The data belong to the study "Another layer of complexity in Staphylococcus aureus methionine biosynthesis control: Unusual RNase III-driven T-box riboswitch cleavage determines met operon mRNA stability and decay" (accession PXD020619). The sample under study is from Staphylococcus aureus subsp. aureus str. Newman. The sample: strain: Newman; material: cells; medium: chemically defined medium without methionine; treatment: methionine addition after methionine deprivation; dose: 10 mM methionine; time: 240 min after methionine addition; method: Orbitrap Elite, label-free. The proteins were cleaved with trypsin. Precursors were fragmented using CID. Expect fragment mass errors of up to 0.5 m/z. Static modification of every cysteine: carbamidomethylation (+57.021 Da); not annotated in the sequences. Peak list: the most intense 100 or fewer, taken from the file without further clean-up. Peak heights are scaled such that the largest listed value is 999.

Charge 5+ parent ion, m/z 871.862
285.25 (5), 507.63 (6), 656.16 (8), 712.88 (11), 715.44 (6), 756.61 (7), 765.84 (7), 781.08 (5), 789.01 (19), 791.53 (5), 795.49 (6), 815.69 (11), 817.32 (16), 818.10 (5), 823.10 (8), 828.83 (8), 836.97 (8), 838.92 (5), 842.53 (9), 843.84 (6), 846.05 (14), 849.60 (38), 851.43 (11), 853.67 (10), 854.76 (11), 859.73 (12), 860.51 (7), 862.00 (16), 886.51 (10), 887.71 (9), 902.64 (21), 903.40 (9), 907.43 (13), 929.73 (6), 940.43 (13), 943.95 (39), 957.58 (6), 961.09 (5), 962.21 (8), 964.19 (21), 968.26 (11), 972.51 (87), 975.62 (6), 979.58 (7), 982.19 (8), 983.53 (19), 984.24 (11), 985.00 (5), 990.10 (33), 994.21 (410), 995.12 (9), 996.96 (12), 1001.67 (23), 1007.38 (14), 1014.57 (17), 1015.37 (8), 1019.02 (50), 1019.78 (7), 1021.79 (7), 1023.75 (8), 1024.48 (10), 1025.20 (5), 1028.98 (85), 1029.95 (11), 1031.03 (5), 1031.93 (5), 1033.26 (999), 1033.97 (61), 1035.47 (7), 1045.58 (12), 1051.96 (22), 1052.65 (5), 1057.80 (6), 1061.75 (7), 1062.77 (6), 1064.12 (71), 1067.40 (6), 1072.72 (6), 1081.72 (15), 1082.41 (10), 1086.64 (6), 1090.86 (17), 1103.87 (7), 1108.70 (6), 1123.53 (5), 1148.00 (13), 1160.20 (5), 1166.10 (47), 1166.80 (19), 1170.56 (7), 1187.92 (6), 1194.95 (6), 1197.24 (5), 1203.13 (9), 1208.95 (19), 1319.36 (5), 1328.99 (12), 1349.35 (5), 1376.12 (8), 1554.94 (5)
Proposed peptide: NIGVSNFEPEHLEALLAQVSIKPVINQVEYHPYLTQHK [90%]
Modifications: none | Calculated monoisotopic mass: 4354.2750 Da | Protein: Oxidoreductase (NWMN_1678, A0A0H3KH77) | Residues: 138-175 | Organism: Staphylococcus aureus | Order not shown by the fragments: N1-E13, A14-L15, L16-K38
Annotation: 902.64 (y23^3), 964.19 (y25^3)